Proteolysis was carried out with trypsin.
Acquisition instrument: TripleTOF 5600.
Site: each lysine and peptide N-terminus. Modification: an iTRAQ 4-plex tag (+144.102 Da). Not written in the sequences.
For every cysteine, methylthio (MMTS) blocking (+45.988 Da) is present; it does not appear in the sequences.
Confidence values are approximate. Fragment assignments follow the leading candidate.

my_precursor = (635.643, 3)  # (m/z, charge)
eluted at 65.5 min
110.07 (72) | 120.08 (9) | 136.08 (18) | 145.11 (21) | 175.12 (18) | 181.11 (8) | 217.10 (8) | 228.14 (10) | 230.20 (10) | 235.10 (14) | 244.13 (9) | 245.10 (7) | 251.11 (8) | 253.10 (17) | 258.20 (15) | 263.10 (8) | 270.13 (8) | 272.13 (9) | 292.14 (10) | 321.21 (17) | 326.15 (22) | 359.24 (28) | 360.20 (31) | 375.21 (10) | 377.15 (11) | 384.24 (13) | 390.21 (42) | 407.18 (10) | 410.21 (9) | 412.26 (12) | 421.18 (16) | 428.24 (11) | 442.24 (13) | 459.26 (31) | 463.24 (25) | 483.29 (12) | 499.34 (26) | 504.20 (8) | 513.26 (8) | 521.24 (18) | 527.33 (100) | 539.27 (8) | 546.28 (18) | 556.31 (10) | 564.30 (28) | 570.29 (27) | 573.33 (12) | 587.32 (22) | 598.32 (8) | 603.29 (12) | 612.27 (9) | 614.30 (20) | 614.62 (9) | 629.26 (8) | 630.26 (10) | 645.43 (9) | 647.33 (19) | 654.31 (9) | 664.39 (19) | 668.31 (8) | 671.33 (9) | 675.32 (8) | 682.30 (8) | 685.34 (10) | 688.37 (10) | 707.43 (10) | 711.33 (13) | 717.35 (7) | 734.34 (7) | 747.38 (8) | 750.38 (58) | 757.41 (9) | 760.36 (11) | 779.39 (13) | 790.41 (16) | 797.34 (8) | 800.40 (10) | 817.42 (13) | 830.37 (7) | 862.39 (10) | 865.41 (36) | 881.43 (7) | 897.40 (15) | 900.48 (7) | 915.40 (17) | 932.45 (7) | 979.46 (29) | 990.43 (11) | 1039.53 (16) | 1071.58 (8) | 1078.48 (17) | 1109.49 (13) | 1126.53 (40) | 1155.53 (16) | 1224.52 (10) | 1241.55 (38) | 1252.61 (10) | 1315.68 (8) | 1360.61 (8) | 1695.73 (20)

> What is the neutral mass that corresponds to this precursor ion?
Result 1903.907 Da; calc: (m/z − 1.00728) × 3.

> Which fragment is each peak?
175.12 is y1 | 360.20 is y3 | 459.26 is y4 | 587.32 is y5 | 750.38 is y6 | 865.41 is y7 | 979.46 is y8 | 1126.53 is y9 | 1241.55 is y10 | 258.20 is b1 | 359.24 is b2 | 527.33 is b4 | 664.39 is b5 | 390.21 is b6(2+) | 1155.53 is b9 | 442.24 is y4-NH3 | 570.29 is y5-NH3 | 1109.49 is y9-NH3 | 1224.52 is y10-NH3 | 612.27 is y10-H2O(2+) | 1360.61 is y11-H2O | 230.20 is a1 | 499.34 is a4 | 421.18 is internal PAHD | 682.30 is internal PAHDFN | 136.08 is immonium Y

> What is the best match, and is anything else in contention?
1. ITPAHDFNDYQVGQR	99%